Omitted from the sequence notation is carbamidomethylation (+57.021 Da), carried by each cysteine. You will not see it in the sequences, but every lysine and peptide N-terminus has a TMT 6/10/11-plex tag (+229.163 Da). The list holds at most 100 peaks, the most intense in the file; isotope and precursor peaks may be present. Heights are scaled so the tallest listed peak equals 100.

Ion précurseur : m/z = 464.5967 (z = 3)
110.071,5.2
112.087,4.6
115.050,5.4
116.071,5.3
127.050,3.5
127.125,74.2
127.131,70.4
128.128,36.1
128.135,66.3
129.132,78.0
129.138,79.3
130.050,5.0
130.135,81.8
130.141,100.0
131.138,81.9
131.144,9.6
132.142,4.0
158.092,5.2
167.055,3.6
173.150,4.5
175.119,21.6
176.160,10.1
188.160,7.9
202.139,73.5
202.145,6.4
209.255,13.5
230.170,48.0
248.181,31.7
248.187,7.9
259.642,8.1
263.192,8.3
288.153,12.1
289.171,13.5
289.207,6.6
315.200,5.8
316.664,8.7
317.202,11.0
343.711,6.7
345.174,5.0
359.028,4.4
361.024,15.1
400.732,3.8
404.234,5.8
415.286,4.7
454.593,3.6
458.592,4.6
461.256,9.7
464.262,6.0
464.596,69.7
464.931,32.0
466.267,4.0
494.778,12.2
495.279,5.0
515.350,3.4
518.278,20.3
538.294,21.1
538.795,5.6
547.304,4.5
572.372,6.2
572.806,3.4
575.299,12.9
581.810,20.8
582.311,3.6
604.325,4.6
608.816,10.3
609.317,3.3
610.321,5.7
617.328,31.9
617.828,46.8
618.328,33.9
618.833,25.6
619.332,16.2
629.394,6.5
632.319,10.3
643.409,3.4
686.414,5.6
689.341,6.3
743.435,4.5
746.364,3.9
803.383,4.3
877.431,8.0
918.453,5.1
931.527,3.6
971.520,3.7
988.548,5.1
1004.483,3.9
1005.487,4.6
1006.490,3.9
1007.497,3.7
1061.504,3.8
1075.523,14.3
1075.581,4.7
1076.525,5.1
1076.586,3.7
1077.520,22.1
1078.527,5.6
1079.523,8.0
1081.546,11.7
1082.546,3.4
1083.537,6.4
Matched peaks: 175.119 y1 +R | 931.527 y9 | 466.267 y9++ | 988.548 y10 +G | 494.778 y10++ | 1075.581 y11 +S | 538.294 y11++ | 317.202 b1 +S | 404.234 b2 +S | 461.256 b3 +G | 518.278 b4 +G | 575.299 b5 +G | 632.319 b6 +G | 689.341 b7 +G | 746.364 b8 +G | 803.383 b9 +G | 158.092 y1-NH3 | 515.350 y2-NH3 | 572.372 y3-NH3 | 629.394 y4-NH3 | 315.200 y4-NH3++ | 686.414 y5-NH3 | 343.711 y5-NH3++ | 743.435 y6-NH3 | 400.732 y7-NH3++ | 971.520 y10-NH3 | 289.207 a1 | 547.304 a5 | 604.325 a6 | 458.592 precursor-H2O+++ | 464.596 precursor+++ | 112.087 immonium R-NH3 | 230.170 intact tag | 127.125 reporter | 127.131 reporter | 128.128 reporter | 128.135 reporter | 129.132 reporter | 129.138 reporter | 130.135 reporter | 130.141 reporter | 131.138 reporter | 131.144 reporter | 132.142 reporter iso1 | 464.931 precursor+++ iso1 | 495.279 y10++ iso1 | 538.795 y11++ iso1 | 1076.586 y11 iso1
Rank 1: SSGGGGGGGGKR (confidence 99%)
Modified residues: only the fixed ones; Theoretical neutral mass: 1390.7683 Da; Precursor mass error: +0.0 ppm; Explained intensity: 65%; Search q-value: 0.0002; Protein: Mitochondrial inner membrane m-AAA protease component AFG3L2 (AFG3L2, Q9Y4W6); Residues: 107-118; Precursor neutral mass: 1390.768 Da

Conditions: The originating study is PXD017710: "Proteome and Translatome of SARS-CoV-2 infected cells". Sample from Homo sapiens. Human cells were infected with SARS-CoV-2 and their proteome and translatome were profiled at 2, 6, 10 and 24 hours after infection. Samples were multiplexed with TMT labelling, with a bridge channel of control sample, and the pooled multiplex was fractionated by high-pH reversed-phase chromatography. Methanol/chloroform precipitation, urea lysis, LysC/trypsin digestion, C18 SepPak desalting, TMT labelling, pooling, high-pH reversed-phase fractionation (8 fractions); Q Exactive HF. Recorded for this sample: run type: fraction series; material: cells; fraction: 5. The proteins were cleaved with trypsin. Fragmentation by HCD; spectra measured on Q Exactive HF.